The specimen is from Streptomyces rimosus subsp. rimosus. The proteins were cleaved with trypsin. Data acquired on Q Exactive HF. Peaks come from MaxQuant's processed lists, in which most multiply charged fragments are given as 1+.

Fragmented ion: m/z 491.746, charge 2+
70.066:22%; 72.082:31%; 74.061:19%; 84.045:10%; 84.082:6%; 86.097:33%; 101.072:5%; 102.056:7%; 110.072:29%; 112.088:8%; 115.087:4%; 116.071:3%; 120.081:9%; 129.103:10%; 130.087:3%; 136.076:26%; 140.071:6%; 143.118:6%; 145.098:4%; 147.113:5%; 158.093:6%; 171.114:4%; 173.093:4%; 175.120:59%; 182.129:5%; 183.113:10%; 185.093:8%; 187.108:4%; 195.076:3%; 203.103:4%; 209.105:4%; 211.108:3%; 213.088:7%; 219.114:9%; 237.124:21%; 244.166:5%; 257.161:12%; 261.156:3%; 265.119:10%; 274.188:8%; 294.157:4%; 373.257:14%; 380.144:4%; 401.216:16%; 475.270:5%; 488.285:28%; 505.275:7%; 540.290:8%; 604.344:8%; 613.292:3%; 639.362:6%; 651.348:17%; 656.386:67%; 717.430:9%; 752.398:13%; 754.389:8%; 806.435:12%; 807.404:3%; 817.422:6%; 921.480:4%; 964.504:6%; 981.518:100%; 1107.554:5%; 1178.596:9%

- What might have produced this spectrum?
  ETTYDVVR
Estimated confidence: 99%

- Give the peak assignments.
  175.120 y1, 274.188 y2, 373.257 y3, 488.285 y4, 651.348 y5, 752.398 y6, 158.093 y1-NH3, 257.161 y2-NH3, 213.088 b2-H2O, 102.056 a1, 203.103 a2, 380.144 internal-TYD, 72.082 immonium V, 74.061 immonium T, 84.045 immonium E-H2O, 112.088 immonium R-NH3, 136.076 immonium Y